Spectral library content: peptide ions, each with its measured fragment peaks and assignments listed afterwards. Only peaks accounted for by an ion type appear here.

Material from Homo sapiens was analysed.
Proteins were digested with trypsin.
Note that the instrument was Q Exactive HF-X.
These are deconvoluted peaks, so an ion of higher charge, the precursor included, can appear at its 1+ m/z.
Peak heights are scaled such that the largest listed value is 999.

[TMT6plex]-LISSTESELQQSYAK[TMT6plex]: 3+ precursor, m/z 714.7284
101.071:161 imm Q
102.055:257 imm E
136.076:195 imm Y
230.170:999 tag ion
315.259:50 a1
343.254:228 b1
376.276:603 y1
404.233:53 y5-H2O²⁺
428.343:39 a2
447.313:707 y2
456.338:204 b2
543.371:167 b3
610.377:410 y3
612.391:74 b4-H2O
630.404:131 b4
697.409:500 y4
731.450:180 b5
808.442:112 y5-NH3
825.468:183 y5
832.496:67 a6
860.493:323 b6
929.514:195 b7-H2O
935.516:44 y6-H2O
936.502:76 y6-NH3
947.525:210 b7
953.526:58 y6
1048.572:160 a8
1058.558:141 b8-H2O
1076.568:566 b8
1189.649:95 b9
Estimated confidence: very high

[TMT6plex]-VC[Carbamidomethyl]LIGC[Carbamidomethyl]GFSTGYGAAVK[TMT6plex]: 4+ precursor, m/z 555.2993
115.086:23 internal-AA-CO
120.081:333 imm F
133.043:110 imm C(cam)
136.076:413 imm Y
143.082:23 internal-AA
143.118:87 internal-IG-CO
159.076:22 internal-TG
171.076:49 internal-ST-H2O
171.113:35 internal-IG
189.087:25 internal-ST
190.064:29 internal-GC[Carbamidomethyl]-CO
193.097:52 internal-GY-CO
200.103:48 internal-GAA
218.059:82 internal-GC[Carbamidomethyl]
221.092:61 internal-GY
230.170:353 tag ion
275.081:49 internal-GC[Carbamidomethyl]G
278.113:43 internal-GYG
292.129:37 internal-GFS
301.243:56 a1
329.238:171 b1
365.128:31 internal-C[Carbamidomethyl]GF
376.275:999 y1
461.274:51 a2
475.344:572 y2
489.269:673 b2
546.382:390 y3
574.359:219 a3
602.354:785 b3
617.420:79 y4
674.440:200 y5
687.443:55 a4
715.438:337 b4
772.460:152 b5
837.503:50 y6
894.524:58 y7
932.490:68 b6
989.512:199 b7
995.569:29 y8
1108.585:23 a8
1136.579:46 b8
Estimated confidence: very high